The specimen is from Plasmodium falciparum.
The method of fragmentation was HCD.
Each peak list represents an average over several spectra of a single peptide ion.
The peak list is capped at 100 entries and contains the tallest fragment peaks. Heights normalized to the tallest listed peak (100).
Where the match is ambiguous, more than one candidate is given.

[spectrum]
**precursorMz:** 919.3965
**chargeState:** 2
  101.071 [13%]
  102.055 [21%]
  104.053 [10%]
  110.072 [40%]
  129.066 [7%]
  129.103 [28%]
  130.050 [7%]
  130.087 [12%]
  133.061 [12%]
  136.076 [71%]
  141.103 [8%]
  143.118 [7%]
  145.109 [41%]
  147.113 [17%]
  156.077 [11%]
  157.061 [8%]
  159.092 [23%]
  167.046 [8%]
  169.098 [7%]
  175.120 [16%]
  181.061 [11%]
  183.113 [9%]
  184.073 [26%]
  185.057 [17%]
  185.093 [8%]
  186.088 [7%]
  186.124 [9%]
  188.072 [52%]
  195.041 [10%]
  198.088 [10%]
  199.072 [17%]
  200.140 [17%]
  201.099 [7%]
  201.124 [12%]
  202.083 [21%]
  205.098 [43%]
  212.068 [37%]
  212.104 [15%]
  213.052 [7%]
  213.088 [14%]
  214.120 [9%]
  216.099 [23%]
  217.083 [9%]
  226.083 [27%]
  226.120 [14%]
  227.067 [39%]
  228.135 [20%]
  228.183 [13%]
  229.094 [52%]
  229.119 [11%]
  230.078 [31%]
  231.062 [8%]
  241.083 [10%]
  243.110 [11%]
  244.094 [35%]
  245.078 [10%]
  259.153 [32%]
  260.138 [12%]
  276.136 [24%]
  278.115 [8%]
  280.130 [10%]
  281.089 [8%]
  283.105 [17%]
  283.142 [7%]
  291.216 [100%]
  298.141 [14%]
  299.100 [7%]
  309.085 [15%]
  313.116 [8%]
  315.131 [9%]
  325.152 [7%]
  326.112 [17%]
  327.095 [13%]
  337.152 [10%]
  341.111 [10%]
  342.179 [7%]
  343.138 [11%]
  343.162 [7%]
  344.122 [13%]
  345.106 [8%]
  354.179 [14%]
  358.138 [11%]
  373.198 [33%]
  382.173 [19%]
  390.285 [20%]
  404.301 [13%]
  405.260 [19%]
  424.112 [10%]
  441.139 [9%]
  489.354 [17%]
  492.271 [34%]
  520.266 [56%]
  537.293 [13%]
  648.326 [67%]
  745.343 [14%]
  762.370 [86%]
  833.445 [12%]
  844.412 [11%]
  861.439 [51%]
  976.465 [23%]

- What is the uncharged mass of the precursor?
  1836.778 Da [(m/z − 1.00728) × 2].

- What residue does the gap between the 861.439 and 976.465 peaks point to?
  The distance between the peaks is 115.026, which fits the residue mass of aspartate (D), 115.027.

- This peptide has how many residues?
  Residues: 14.

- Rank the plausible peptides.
  [iTRAQ4plex]-NNFQNVDDNNNEAW
Est. probability: 0.99
Other candidates: none in contention

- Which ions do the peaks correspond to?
  762.37 (b5); 648.33 (b4); 520.27 (b3); 861.44 (b6); 205.10 (y1); 145.11 (cleaved tag); 492.27 (a3); 373.20 (b2); 259.15 (b1); 276.14 (y2); 159.09 (immonium W); 976.47 (b7); 102.06 (immonium E); 745.34 (b5-NH3); 101.07 (immonium Q); 344.12 (internal-DNN); 833.45 (a6); 844.41 (b6-NH3); 358.14 (internal-NNE); 343.14 (internal-NNN); 315.13 (internal-NEA); 345.11 (internal-DDN); 342.18 (internal-QNV)